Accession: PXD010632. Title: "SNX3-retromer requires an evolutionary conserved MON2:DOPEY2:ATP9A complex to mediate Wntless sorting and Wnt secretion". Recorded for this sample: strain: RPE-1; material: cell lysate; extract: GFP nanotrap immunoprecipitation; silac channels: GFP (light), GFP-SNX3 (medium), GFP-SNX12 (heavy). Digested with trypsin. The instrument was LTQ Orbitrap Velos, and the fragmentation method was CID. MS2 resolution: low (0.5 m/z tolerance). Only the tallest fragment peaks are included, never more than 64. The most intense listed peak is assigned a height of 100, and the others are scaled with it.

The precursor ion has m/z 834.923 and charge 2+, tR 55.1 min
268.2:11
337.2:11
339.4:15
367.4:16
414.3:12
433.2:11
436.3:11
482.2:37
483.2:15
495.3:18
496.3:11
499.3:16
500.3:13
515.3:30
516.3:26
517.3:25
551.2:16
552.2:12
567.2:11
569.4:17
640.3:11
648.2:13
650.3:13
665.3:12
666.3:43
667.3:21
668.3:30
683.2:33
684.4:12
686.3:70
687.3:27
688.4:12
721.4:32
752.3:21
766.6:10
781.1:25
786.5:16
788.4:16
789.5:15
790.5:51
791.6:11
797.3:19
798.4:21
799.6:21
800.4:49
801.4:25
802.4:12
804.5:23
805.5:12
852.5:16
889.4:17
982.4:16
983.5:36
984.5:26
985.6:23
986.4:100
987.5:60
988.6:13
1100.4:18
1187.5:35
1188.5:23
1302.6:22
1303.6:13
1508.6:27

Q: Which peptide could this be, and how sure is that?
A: PGLVDSNPAPPESQEK[Label:2H(4)] (99%)

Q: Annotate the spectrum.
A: {"y_9": 986.4, "y_9 isotope": 987.5, "y_7-H2O": 800.4, "b_7-NH3": 666.3, "b_5": 482.2, "y_11": 1187.5, "b_7": 683.2, "y_6": 721.4, "y_11 isotope": 1188.5, "y_12": 1302.6, "b_7-NH3 isotope": 667.3, "y_4": 495.3, "y_10": 1100.4, "b_6": 569.4, "y_8": 889.4, "b_6-H2O": 551.2, "y_15 2+": 786.5, "b_5 isotope": 483.2, "y_12 isotope": 1303.6, "b_7-H2O": 665.3, "b_3": 268.2}

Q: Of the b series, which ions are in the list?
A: b3, b5, b6 and b7.

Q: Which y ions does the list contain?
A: y4, y6, y8, y9, y10, y11, y12 and y15.

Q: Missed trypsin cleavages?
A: No site was missed.

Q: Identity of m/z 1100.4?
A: m/z 1100.4 is assigned as y_10, that is, the last 10 residues (NPAPPESQEK), charge 1+.